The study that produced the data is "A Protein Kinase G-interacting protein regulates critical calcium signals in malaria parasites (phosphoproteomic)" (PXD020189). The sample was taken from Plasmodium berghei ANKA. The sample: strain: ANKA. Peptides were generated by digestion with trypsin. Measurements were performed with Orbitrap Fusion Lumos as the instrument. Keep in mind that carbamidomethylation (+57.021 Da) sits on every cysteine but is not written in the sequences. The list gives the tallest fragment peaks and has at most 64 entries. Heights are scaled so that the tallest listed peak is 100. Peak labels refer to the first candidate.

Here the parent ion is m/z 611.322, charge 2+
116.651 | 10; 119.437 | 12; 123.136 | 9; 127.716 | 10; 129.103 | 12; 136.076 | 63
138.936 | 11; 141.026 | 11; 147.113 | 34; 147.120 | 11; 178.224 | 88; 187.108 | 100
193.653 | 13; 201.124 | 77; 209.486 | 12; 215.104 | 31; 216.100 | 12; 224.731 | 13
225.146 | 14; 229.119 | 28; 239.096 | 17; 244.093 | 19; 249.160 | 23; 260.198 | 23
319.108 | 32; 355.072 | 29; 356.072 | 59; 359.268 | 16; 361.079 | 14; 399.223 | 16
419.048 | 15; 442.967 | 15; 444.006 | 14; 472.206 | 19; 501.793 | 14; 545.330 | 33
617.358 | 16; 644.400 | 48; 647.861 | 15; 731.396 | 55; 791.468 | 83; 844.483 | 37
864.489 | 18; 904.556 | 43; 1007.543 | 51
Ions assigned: y1-H2O at 129.103 | immonium Y at 136.076 | y1 at 147.113 | a2 at 187.108 | b2 at 215.104 | y2 at 260.198 | internal NELD at 472.206 | y5 at 617.358 | y6 at 731.396 | y7 at 844.483 | y8 at 1007.543
Rank 1: DVYINELDLK (confident)
Mods: none
Elemental formula: C55H88N12O19
Monoisotopic mass: 1220.6289 Da
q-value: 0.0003
Observed mass: 1220.629 Da
Order not shown by the fragments: D1-V2, E6-D8
Further peaks fit a co-eluting peptide: GNM[+15.9949]LFVGELVK [z=2] - b3 at 319.108 | y3 at 359.268 | y5 at 545.330 | y6 at 644.400 | y7 at 791.468 | y8 at 904.556